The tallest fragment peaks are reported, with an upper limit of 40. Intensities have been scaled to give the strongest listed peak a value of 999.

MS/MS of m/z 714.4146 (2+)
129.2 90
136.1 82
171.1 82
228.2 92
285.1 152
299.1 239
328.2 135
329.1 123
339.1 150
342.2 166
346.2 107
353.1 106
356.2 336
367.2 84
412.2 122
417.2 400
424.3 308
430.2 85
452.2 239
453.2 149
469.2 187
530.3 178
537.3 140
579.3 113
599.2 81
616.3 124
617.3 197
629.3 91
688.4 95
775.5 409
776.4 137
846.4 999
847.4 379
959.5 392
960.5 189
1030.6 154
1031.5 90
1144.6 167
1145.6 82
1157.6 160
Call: LGINAIASASIAQAK, 99%
PTMs: none; Formula: C62H110N18O20; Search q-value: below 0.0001; From protein: Aldo/keto reductase (Tery_2756, Q110Y5); Residues whose order the peaks leave open: L1-G2, Q13-K15
Annotation:
171.1 → b2+
328.2 → y3-H2O+
346.2 → y3+
417.2 → y4+
452.2 → b5-NH3+
469.2 → b5+
530.3 → y5+
617.3 → y6+
629.3 → y13++
688.4 → y7+
775.5 → y8+
776.4 → y8+ isotope
846.4 → y9+
847.4 → y9+ isotope
959.5 → y10+
960.5 → y10+ isotope
1030.6 → y11+
1031.5 → y11+ isotope
1144.6 → y12+
1145.6 → y12+ isotope

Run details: Organism(s): Trichodesmium erythraeum IMS101. The sample: strain: IMS101. Digestion: trypsin. Spectrometer: Orbitrap Fusion. MS2 resolution: low (0.5 m/z tolerance).